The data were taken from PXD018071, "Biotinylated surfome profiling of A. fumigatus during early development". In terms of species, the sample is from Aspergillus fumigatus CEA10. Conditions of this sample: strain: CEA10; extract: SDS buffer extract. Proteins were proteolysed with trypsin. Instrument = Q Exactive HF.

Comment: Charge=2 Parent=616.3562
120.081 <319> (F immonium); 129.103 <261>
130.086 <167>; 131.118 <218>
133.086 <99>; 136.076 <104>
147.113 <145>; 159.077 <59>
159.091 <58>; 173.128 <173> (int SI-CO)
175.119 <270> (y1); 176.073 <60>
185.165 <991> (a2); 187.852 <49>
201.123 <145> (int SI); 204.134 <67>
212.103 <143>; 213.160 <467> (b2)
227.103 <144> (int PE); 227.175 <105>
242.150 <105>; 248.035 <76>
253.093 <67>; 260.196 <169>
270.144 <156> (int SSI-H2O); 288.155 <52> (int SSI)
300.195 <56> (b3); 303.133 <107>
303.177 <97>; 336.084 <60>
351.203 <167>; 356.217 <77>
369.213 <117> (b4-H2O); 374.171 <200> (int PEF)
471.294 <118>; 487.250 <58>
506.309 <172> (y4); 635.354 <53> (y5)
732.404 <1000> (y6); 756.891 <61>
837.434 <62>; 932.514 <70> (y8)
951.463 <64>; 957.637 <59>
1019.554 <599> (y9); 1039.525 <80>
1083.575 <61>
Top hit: LVSSIPEFIAR (99%)
Formula: C57H94N14O16; Calculated monoisotopic mass: 1230.6972 Da; Error: +0.5 ppm; Taxon: Aspergillus fumigatus; Residues the ladder does not order: L1-V2, S4-I5, F8-A10